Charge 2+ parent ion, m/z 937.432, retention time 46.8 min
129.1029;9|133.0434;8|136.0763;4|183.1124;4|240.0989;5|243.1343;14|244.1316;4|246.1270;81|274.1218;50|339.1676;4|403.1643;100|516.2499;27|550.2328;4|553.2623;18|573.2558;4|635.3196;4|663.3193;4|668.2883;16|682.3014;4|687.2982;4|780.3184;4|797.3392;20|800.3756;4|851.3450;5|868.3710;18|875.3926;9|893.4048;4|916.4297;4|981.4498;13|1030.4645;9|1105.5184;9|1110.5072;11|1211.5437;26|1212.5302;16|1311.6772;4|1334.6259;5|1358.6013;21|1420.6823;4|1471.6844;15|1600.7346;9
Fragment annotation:
a1 133.0434
imm. Y 136.0763
internal LE 243.1343
a2 246.1270
b2 274.1218
b3 403.1643
b4 516.2499
y4 553.2623
a5 635.3196
b5 663.3193
y5 668.2883
y6 797.3392
y7-NH3 851.3450
y7 868.3710
b7-H2O 875.3926
b7 893.4048
y8 981.4498
y9 1110.5072
y10 1211.5437
y11 1358.6013
y12 1471.6844
y13 1600.7346
Sequence: C(+57.02)LELFTELAEDKENY (99%)
Mods: carbamidomethylation on C1
Theoretical neutral mass: 1872.8451 Da
Cleavages seen: 10 of 14
Protein: Heat shock protein HSP 90-alpha (HSP90AA1, P07900)
Location: 420-434
Taxon: Homo sapiens
Precursor neutral mass: 1872.849 Da
Stretches of unproven order: C1-L2, K12-Y15

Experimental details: The sample comes from Homo sapiens. Fragmentation method: HCD.